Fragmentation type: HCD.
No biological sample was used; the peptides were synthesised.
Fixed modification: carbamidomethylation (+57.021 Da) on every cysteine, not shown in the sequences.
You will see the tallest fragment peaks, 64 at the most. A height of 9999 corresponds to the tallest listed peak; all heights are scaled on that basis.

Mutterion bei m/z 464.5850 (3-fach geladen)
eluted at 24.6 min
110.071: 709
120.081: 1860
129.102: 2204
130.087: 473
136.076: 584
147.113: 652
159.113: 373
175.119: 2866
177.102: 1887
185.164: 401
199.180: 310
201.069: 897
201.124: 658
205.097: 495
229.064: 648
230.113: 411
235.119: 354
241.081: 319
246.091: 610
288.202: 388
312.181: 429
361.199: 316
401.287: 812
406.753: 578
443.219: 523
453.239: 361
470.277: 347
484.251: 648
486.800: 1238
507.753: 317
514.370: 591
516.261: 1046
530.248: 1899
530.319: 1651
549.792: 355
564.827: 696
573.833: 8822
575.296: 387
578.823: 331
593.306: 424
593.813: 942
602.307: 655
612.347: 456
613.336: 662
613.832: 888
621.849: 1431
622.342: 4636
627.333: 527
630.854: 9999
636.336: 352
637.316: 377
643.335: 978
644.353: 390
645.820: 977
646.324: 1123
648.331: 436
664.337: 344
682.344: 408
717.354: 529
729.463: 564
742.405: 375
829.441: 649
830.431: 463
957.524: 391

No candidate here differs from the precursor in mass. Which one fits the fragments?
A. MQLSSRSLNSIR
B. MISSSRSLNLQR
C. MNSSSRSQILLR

It is C, MNSSSRSQILLR. Number of matched b and y ions: 3 for A, 2 for B and 10 for C.

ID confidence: secure, 99%
Fragment ions:
- y1, 175.119
- b2-NH3, 229.064
- b2, 246.091
- y2, 288.202
- y3, 401.287
- y8^2, 486.800
- y4, 514.370
- y9^2, 530.319
- y10-H2O^2, 564.827
- y10^2, 573.833
- y11-H2O^2, 621.849
- y11-NH3^2, 622.342
- y11^2, 630.854
- y6, 729.463